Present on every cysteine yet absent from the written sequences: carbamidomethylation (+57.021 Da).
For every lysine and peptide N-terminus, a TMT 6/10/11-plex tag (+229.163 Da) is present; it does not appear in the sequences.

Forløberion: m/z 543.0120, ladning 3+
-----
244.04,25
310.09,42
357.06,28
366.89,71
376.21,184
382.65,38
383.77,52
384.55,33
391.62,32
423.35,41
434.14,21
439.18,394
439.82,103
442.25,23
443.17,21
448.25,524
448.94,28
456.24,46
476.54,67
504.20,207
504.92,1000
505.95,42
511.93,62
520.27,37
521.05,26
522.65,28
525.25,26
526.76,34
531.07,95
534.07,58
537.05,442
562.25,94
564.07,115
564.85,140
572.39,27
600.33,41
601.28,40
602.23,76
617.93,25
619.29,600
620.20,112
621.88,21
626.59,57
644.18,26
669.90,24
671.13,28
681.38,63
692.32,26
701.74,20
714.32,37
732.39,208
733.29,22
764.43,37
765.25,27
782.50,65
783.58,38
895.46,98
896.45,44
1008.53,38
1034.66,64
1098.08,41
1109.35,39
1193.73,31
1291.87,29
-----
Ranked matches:
1. LLPQTLLDQK - firm, 99%
Modifications: only the fixed ones
Error: +1.2 ppm
Bond coverage: 7 of 9
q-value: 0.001
Stretches of unproven order: L1-L2, P3-Q4
Assigned peaks: {"y3(2+)": 310.09, "y1": 376.21, "b5-18(2+)": 382.65, "y5(2+)": 423.35, "b6-18(2+)": 439.18, "b6(2+)": 448.25, "b2": 456.24, "y2": 504.20, "b7(2+)": 504.92, "a3": 525.25, "prec-18(3+)": 537.05, "b8(2+)": 562.25, "y3-17": 602.23, "y3": 619.29, "y3 isotope": 620.20, "b4": 681.38, "y4": 732.39, "y4 isotope": 733.29, "b5-18": 764.43, "b5": 782.50, "b5 isotope": 783.58, "b6": 895.46, "b6 isotope": 896.45, "b7": 1008.53}

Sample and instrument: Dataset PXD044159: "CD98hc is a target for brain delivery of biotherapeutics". Organism: Homo sapiens. Peptides were produced with trypsin as the protease. Data were collected with CID fragmentation on Orbitrap Fusion. The fragment scans are low resolution (about ±0.5 m/z).